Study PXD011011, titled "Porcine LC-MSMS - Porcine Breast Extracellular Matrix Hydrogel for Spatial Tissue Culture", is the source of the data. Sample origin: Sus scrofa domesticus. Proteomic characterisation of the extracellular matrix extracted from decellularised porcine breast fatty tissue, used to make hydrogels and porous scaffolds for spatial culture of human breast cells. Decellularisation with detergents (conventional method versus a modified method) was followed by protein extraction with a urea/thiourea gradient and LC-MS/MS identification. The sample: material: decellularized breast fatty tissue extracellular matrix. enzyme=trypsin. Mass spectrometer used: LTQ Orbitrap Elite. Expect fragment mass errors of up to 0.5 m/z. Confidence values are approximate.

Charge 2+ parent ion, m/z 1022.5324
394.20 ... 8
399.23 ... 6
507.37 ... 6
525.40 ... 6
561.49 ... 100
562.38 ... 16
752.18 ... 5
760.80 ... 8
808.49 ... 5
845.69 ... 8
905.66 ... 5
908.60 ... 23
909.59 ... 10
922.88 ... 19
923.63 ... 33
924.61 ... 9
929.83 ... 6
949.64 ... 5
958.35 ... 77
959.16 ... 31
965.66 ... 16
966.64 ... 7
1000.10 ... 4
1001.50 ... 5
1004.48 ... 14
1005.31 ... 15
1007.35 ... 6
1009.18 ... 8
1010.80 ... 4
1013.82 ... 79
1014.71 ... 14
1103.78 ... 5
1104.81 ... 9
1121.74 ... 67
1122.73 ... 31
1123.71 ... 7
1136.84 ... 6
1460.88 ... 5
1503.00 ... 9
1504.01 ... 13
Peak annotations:
908.60 → y10
1121.74 → y12 +GR
561.49 → y12++
760.80 → y16++
845.69 → y18++ +GL
929.83 → y20++ +PA
958.35 → y21++ +G
525.40 → b6
808.49 → b9 +P[+15.9949]GI
923.63 → b10 +D
1136.84 → b12 +GR
1103.78 → y12-H2O
1104.81 → y12-NH3
1503.00 → y16-NH3
394.20 → b5-H2O
507.37 → b6-H2O
905.66 → b10-H2O
1013.82 → prec-H2O++
909.59 → y10 isotope
924.61 → b10 isotope
1122.73 → y12 isotope
Best match: EGPAGLP[+15.9949]GIDGRP[+15.9949]GPIGPAGAR (very weak, 35%)
Measured neutral mass: 2043.050 Da